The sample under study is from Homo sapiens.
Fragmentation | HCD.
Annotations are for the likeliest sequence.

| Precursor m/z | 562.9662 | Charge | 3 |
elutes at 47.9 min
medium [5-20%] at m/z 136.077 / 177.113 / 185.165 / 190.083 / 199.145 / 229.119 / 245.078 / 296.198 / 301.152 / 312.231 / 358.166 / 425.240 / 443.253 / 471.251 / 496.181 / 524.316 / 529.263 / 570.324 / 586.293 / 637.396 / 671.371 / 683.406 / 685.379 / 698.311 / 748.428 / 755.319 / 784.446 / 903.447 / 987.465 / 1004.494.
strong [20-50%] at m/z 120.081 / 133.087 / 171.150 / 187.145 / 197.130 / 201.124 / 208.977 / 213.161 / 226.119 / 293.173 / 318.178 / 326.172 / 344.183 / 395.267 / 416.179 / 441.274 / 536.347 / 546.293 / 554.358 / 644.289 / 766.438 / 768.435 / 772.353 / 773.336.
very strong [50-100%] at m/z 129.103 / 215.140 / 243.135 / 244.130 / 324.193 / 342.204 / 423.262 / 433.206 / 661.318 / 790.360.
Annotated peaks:
171.150	internal-VV-28
185.165	internal-IV-28
190.083	y2
199.145	internal-VV
201.124	internal-DI-28
213.161	internal-IV
215.140	a2
229.119	internal-DI
243.135	b2
244.130	internal-DK
245.078	internal-ED
301.152	y3-17
312.231	internal-IVV
318.178	y3
324.193	b3-18
326.172	internal-LET-18
342.204	b3
344.183	internal-LET
416.179	y4-17
423.262	b4-18
433.206	y4
441.274	b4
443.253	internal-VLET
471.251	internal-LEDI
529.263	y5-17
536.347	b5-18
546.293	y5
554.358	b5
644.289	y6-17
661.318	y6
683.406	b6
766.438	b7-18
772.353	y7-18
773.336	y7-17
784.446	b7
790.360	y7
903.447	y8
987.465	y9-17
1004.494	y9
Proposed sequence: EIVVLETLEDIDKNG, probability 0.99
PTMs: none
Elemental formula: C73H123N17O28
Protein match: Reticulocalbin-1 (RCN1, Q15293)
Position in protein: 205-219
Organism: Homo sapiens
Stretches of unproven order: E1-I2, N14-G15